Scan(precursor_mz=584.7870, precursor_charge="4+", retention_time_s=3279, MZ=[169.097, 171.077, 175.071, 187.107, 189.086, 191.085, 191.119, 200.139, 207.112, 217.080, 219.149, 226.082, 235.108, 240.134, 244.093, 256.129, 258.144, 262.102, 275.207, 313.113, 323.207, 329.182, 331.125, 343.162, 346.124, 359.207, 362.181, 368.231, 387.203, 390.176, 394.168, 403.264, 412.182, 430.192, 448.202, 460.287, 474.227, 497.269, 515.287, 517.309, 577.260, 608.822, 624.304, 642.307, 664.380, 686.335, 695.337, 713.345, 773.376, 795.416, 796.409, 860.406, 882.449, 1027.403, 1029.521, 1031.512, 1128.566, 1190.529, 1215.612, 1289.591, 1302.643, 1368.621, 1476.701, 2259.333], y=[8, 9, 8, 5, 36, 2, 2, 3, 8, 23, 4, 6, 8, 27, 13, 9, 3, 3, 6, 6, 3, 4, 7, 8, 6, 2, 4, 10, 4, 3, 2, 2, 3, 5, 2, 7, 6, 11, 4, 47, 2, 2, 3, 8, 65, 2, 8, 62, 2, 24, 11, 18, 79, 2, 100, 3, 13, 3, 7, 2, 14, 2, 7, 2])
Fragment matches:
ion	m/z
int(PA)	169.097
int(SS)	175.071
int(SV)	187.107
a2	189.086
int(AK)	200.139
int(FS-CO)	207.112
b2	217.080
int(FS)	235.108
int(PAA)	240.134
int(SSS-H2O)	244.093
int(EK)	258.144
int(SSS)	262.102
y2	275.207
b3	346.124
int(KPAA)	368.231
int(PAAF)	387.203
y4	403.264
y5	460.287
b4	474.227
y6	517.309
b6-H2O	624.304
b6	642.307
y7	664.380
y14-H2O++	686.335
y14++	695.337
b7	713.345
y8	795.416
b8	860.406
y9	882.449
y10	1029.521
y11	1128.566
b12-H2O	1190.529
y12	1215.612
b13-H2O	1289.591
y13	1302.643
y15	1476.701
Likeliest peptide: SEEKPAAFSSSSVFSMFGGGAKK - high, 99%
Formula: C103H158N26O34S; Calculated mass: 2335.1154 Da; Intensity explained: 84%; Backbone bonds with an ion: 18 of 22; Protein: RanBD1 domain-containing protein (SMACR_01879, A0A8S8ZYP0); Residues: 25-47; Order not shown by the fragments: S1-E2, P5-A6, G20-A21

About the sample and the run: Sampled organism(s): Sordaria macrospora. Proteins were digested with trypsin.